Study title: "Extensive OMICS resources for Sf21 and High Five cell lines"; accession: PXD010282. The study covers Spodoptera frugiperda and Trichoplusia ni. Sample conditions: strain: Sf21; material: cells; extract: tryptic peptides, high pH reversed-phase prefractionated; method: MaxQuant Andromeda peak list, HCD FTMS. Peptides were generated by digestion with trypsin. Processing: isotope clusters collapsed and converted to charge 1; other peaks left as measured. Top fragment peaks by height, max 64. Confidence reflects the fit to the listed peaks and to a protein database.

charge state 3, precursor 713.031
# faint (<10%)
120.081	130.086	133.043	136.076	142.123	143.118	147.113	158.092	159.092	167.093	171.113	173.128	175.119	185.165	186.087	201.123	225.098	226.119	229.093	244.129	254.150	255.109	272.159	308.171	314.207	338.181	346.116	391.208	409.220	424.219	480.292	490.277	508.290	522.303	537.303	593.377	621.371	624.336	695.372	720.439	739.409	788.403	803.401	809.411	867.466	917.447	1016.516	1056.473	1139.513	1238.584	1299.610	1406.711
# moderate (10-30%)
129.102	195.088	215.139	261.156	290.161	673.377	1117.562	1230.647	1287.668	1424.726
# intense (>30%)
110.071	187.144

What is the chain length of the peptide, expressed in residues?
19 residues in total.

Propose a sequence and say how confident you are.
TIVALSHLVM[Oxidation]SC[Carbamidomethyl]NASLYNK (prob. 0.99)

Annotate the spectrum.
- a2, 187.144
- immonium H, 110.071
- b2, 215.139
- y2, 261.156
- y1-H2O, 129.102
- y3, 424.219
- immonium Y, 136.076
- y1, 147.113
- immonium C(cam), 133.043
- VA-CO internal, 143.118
- LSH internal, 338.181
- y5, 624.336
- y6, 695.372
- b3, 314.207
- NA-CO internal, 158.092
- VA internal, 171.113
- C[Carbamidomethyl]NA internal, 346.116
- SH internal, 225.098
- ALS-H2O internal, 254.150
- ALSH internal, 409.220
- y9, 1056.473
- y1-NH3, 130.086
- y10-CH4SO, 1139.513
- y2-NH3, 244.129
- y4, 537.303
- y7, 809.411
- LS internal, 201.123
- NA internal, 186.087
- ALS internal, 272.159
- y11-CH4SO, 1238.584
- LS-CO internal, 173.128

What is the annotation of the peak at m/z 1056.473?
m/z 1056.473 is y9: the last 9 residues (SCNASLYNK), charge 1+.